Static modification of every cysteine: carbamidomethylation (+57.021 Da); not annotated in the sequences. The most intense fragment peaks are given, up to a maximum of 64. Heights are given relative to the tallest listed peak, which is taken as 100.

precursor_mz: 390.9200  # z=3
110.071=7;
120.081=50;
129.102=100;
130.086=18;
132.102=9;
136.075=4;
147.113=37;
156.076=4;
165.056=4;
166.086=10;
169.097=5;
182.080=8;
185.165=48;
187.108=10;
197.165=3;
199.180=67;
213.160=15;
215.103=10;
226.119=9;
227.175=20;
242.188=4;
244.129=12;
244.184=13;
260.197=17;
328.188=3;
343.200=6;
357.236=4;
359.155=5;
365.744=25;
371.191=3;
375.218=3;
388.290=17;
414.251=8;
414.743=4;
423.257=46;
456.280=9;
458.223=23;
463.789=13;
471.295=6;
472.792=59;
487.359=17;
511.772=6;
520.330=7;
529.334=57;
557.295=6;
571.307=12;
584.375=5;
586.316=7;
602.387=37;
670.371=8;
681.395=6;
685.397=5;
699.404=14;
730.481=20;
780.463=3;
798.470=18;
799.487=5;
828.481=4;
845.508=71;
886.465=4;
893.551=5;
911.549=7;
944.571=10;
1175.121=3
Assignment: ILVDKDVKIK
Posterior probability: 99%
Modified residues: none | Share of listed intensity explained: 79% | Bond coverage: 9 of 9 | Protein match: Fructose-1,6-bisphosphatase 1 (FBP1, P09467) | Observed mass: 1169.738 Da | Residues the ladder does not order: none
Ions assigned:
| m/z | ion |
|---|---|
| 129.102 | y1-H2O |
| 130.086 | y1-NH3 |
| 147.113 | y1 |
| 185.165 | int(LV-CO) |
| 187.108 | int(VD-CO) |
| 199.180 | a2 |
| 213.160 | int(LV) |
| 215.103 | int(VD) |
| 227.175 | b2 |
| 242.188 | y2-H2O |
| 244.129 | int(DK) |
| 244.184 | y4^2 |
| 260.197 | y2 |
| 328.188 | int(LVD) |
| 343.200 | int(VDK) |
| 359.155 | int(DKD) |
| 365.744 | y6^2 |
| 388.290 | y3 |
| 414.251 | y7-H2O^2 |
| 414.743 | y7-NH3^2 |
| 423.257 | y7^2 |
| 456.280 | b8^2 |
| 458.223 | int(VDKD) |
| 463.789 | y8-H2O^2 |
| 471.295 | int(KDVK) |
| 472.792 | y8^2 |
| 487.359 | y4 |
| 520.330 | y9-H2O^2 |
| 529.334 | y9^2 |
| 584.375 | y5-H2O |
| 602.387 | y5 |
| 730.481 | y6 |
| 828.481 | y7-NH3 |
| 845.508 | y7 |
| 893.551 | b8-H2O |
| 911.549 | b8 |
| 944.571 | y8 |

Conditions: Organism: Homo sapiens. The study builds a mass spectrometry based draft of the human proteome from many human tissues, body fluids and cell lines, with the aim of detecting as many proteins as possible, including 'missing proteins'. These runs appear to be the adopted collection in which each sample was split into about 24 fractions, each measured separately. The fragments were produced by HCD.